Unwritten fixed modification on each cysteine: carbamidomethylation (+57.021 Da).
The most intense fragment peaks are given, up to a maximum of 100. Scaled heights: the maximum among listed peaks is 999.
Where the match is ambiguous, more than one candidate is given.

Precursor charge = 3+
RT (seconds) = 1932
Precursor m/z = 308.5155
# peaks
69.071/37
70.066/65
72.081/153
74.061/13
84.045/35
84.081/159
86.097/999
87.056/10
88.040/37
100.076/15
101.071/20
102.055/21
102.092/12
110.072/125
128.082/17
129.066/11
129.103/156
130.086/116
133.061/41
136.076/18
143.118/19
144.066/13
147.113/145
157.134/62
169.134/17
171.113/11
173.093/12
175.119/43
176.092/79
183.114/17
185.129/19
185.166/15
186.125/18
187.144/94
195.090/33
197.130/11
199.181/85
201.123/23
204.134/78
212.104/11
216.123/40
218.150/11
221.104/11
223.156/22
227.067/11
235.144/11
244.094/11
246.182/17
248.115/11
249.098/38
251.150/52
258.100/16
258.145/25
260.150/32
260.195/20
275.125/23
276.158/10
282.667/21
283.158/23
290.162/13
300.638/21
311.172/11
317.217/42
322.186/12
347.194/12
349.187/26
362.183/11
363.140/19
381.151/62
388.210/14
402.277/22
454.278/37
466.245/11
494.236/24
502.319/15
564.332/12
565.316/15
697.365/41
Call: LIDQHLGK
Estimated confidence: tentative, 50%
Alternative assignments: LLDQHLGK, tentative, 50%
The I/L forms fit the peaks equally well.
Fragment ions for the first candidate: 86.097 (immonium L/I) | 84.081 (immonium K-NH3) | 129.103 (y1-H2O+) | 147.113 (y1+) | 110.072 (immonium H) | 130.086 (y1-NH3+) | 199.181 (a2+) | 204.134 (y2+) | 381.151 (DQH internal) | 251.150 (HL internal) | 317.217 (y3+) | 697.365 (y6+) | 454.278 (y4+) | 88.040 (immonium D) | 84.045 (immonium Q-NH3) | 349.187 (y6++) | 494.236 (IDQH internal) | 283.158 (y5-NH3++) | 223.156 (HL-CO internal) | 101.071 (immonium Q) | 143.118 (LG-CO internal) | 186.125 (y2-H2O+) | 565.316 (y5-NH3+) | 74.061 (y1++) | 171.113 (LG internal) | 244.094 (DQ internal)

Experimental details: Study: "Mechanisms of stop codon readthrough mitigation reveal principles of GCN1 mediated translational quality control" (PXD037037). The study covers Caenorhabditis elegans and Homo sapiens. Digestion of the proteins employed trypsin. For these measurements the instrument was Q Exactive HF and fragmentation was done by HCD.